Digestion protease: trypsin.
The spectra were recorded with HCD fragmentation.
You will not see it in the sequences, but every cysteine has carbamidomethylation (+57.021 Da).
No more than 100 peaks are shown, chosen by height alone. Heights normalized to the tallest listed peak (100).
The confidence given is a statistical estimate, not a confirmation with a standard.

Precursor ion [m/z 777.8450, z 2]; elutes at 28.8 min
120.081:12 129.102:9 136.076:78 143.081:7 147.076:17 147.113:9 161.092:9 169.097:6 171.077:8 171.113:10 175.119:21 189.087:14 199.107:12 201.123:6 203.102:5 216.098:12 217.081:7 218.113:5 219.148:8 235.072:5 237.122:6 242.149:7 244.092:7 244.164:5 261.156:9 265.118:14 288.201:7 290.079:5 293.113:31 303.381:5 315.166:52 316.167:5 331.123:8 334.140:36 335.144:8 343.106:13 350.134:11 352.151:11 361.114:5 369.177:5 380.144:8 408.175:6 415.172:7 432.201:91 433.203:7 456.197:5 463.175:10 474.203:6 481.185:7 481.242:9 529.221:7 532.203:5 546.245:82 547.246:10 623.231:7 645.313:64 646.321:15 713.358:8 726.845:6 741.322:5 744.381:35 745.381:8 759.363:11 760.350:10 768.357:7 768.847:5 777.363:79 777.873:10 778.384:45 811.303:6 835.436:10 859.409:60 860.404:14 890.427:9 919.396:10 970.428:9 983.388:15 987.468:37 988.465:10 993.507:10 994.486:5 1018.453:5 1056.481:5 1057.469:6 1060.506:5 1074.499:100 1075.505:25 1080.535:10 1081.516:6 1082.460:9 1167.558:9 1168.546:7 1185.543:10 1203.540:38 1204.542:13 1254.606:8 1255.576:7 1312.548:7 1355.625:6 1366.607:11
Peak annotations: 175.12 -> y1 | 432.20 -> y3 | 546.25 -> y4 | 645.31 -> y5 | 744.38 -> y6 | 859.41 -> y7 | 987.47 -> y8 | 1074.50 -> y9 | 1203.54 -> y10 | 1366.61 -> y11 | 189.09 -> b2 | 352.15 -> b3 | 811.30 -> b7 | 415.17 -> y3-17 | 529.22 -> y4-17 | 1056.48 -> y9-18 | 1057.47 -> y9-17 | 171.08 -> b2-18 | 334.14 -> b3-18 | 161.09 -> a2 | 768.85 -> precursor-18^2 | 216.10 -> internal SQ | 217.08 -> internal ES | 237.12 -> internal TY-28 | 244.09 -> internal QD | 265.12 -> internal TY | 293.11 -> internal YE | 331.12 -> internal SQD | 380.14 -> internal YES | 136.08 -> Y immonium | 335.14 -> b3-18 13C | 433.20 -> y3 13C | 547.25 -> y4 13C | 646.32 -> y5 13C | 745.38 -> y6 13C | 988.47 -> y8 13C | 1075.51 -> y9 13C | 1204.54 -> y10 13C
Rank 1: STYESQDVVNPCR
Chance of being right: 99%
Mods: only the fixed ones
Precursor mass error: -1.7 ppm
Explained intensity: 59%